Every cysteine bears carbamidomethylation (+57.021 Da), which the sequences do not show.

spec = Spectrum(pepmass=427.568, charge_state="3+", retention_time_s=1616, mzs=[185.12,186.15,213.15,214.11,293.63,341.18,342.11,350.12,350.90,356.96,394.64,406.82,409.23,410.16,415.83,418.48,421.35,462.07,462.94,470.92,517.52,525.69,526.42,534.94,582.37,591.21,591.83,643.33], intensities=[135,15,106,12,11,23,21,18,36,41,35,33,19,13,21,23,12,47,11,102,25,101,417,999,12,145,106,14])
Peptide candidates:
- VLQQLLNHCR (confidence 0.99)
Chemical formula: C54H93N19O15S | Matched intensity: 64% | Cleavages seen: 5 of 9 | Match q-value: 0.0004 | Measured neutral mass: 1279.682 Da | Residues whose order the peaks leave open: L6-R10
Fragment ions: 185.12 = a2 | 213.15 = b2 | 341.18 = b3 | 356.96 = y8^3+ | 394.64 = y9^3+ | 406.82 = y6^2+ | 470.92 = y7^2+ | 534.94 = y8^2+ | 582.37 = b5 | 591.21 = y9^2+

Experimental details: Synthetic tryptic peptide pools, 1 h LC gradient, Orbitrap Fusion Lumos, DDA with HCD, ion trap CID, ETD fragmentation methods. Recorded for this sample: run type: standard; material: synthetic tryptic peptide pool. These are CID spectra. Fragment m/z values are accurate only to about 0.5. Origin: chemical peptide synthesis.